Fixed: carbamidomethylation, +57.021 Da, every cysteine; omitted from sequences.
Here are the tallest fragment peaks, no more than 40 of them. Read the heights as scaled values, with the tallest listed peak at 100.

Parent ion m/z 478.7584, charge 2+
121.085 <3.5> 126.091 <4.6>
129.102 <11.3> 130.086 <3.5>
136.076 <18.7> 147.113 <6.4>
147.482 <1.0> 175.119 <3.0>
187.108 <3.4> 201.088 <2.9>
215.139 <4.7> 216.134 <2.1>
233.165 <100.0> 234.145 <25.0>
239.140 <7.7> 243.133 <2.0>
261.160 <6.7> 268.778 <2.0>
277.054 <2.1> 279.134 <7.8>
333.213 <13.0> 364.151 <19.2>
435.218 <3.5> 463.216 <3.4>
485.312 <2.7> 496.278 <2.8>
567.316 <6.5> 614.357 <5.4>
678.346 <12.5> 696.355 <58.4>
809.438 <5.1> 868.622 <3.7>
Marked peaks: {"y_1 +K": 147.113, "y_2 +S": 234.145, "y_3 +V": 333.213, "y_4 +Y": 496.278, "y_5 +A": 567.316, "y_6 +E": 696.355, "y_7 +I": 809.438, "b_2 +FI": 261.160, "y_1-H2O": 129.102, "y_1-NH3": 130.086, "y_2-H2O": 216.134, "y_6-H2O": 678.346, "a_2": 233.165, "VS internal": 187.108, "EA internal": 201.088, "IE-CO internal": 215.139, "IE internal": 243.133, "EAY internal": 364.151, "EAYV internal": 463.216, "Y immonium": 136.076}
Peptide: FIEAYVSK
P(correct): 99%
Mods: none
Formula: C46H69N9O13
Calculated mass: 955.5015 Da
Mass error: +0.8 ppm
Explained intensity: 87%
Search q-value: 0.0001
Protein's organism: Plasmodium falciparum
Observed mass: 955.502 Da

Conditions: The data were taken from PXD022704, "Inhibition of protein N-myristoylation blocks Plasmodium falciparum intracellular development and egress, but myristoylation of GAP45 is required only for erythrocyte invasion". The origin of the sample is Plasmodium falciparum 3D7. The study tests how inhibiting N-myristoyltransferase with IMP-1002 during schizogony affects protein myristoylation in synchronized blood-stage Plasmodium falciparum. Parasites were metabolically labelled with the myristic acid analogue YnMyr for 11 hours (34 to 45 hours post-invasion) in the presence of IMP-1002 or DMSO. Labelled proteins were click-tagged, enriched on neutravidin and quantified label-free, with 3 biological replicates each injected 3 times. Sample conditions: strain: 3D7; material: schizont-stage parasites (saponin-lysed infected erythrocytes); treatment: vehicle (DMSO); time: 11 hours labelling, 34 to 45 hours post-invasion; medium: RPMI 1640 with Albumax II; extract: YnMyr-labelled proteins, neutravidin enriched. Proteolysis was carried out with trypsin. Recorded on Q Exactive.